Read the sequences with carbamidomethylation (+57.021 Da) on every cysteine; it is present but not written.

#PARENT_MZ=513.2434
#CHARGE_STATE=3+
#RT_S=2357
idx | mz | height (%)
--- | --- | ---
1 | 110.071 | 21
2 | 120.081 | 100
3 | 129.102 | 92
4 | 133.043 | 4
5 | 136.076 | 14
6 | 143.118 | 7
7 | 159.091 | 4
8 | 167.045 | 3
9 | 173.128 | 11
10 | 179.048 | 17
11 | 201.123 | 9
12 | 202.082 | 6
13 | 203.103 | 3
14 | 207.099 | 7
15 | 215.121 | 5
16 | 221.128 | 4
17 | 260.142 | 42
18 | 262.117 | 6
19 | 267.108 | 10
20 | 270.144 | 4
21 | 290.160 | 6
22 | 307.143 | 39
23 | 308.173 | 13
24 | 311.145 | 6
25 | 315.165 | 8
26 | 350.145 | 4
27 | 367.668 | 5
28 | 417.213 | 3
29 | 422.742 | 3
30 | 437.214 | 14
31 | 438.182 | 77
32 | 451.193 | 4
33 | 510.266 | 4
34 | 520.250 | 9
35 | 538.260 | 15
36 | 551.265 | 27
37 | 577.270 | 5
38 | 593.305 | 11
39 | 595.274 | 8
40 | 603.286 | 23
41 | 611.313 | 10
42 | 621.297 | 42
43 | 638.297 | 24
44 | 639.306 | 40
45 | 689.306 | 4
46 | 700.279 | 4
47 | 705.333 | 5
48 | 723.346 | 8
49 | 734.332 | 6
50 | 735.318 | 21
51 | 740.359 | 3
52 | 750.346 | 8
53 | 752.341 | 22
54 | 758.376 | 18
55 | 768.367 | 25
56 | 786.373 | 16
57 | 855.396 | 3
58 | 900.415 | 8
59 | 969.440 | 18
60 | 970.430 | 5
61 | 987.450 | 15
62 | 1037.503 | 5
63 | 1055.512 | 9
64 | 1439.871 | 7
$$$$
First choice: GIHETTFNSIMKC, 0.99
PTMs: only the fixed ones | Calculated mass: 1536.7065 Da | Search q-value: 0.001
Peaks accounted for: 110.071 -> imm H; 120.081 -> imm F; 133.043 -> imm C(cam); 143.118 -> a2; 173.128 -> SI-CO internal; 179.048 -> y1; 201.123 -> SI internal; 202.082 -> NS internal; 203.103 -> TT internal; 260.142 -> MK internal; 262.117 -> FN internal; 267.108 -> HE internal; 290.160 -> b3-H2O; 307.143 -> y2; 308.173 -> b3; 315.165 -> NSI internal; 367.668 -> y6-H2O++; 437.214 -> b4; 438.182 -> y3; 510.266 -> a5; 520.250 -> b5-H2O; 538.260 -> b5; 551.265 -> y4; 611.313 -> a6; 621.297 -> b6-H2O; 638.297 -> y5; 639.306 -> b6; 734.332 -> y6-H2O; 735.318 -> y6-NH3; 752.341 -> y6; 758.376 -> a7; 768.367 -> b7-H2O; 786.373 -> b7; 900.415 -> b8; 969.440 -> b9-H2O; 970.430 -> b9-NH3; 987.450 -> b9

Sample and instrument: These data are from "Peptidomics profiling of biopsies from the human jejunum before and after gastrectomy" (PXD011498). The sample was taken from Homo sapiens. The sample: material: jejunum biopsy tissue; extract: peptides, guanidine HCl homogenate, acetonitrile precipitation, HLB solid phase extraction, reduced and alkylated. No protease step here; the peptides were measured undigested. Which instrument? Q Exactive.